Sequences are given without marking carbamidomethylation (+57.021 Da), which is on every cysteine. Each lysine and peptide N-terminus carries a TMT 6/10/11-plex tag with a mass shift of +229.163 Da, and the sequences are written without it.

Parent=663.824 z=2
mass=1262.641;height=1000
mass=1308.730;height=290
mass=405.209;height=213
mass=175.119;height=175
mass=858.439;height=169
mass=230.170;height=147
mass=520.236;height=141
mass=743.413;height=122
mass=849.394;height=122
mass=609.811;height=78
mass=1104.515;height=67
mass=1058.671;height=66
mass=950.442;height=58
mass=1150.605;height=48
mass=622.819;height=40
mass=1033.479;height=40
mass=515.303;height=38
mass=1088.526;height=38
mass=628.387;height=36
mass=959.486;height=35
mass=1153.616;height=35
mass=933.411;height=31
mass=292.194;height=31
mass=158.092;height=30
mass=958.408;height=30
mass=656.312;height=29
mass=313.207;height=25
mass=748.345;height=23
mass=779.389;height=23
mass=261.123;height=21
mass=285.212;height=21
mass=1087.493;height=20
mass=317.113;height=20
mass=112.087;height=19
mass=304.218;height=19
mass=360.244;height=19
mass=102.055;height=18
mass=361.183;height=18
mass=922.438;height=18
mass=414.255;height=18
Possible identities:
* M(+15.99)TTLDDTER, near certain
PTMs: oxidation on M1; Chemical formula: C50[13C]4H92N13[15N]O22S; Monoisotopic mass: 1325.6336 Da; Matched intensity: 43%; Bond coverage: 6 of 8; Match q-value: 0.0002
What each peak is:
102.06,immonium E
112.09,immonium R-NH3
158.09,y1-NH3
175.12,y1
230.17,tag ion
405.21,y3
414.26,b2-CH4SO
515.30,b3-CH4SO
520.24,y4
628.39,b4-CH4SO
743.41,b5-CH4SO
748.35,y6
849.39,y7
858.44,b6-CH4SO
922.44,b6
933.41,y8-NH3
950.44,y8
959.49,b7-CH4SO
1088.53,b8-CH4SO

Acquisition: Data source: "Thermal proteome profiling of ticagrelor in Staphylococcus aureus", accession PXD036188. Taxon: Staphylococcus aureus. Two-dimensional thermal proteome profiling (temperature and ticagrelor concentration) was used to find proteins whose stability or abundance changes when Staphylococcus aureus lysate or live cells are exposed to the antiplatelet drug ticagrelor. This was part of a study of drug combinations in Gram-positive bacteria, where ticagrelor synergised with cationic antibiotics. Sample details: tmt mix: ticagrelor doses and temperatures (2D thermal proteome profiling). The peptides come from proteins digested with trypsin. MS/MS acquired on Q Exactive.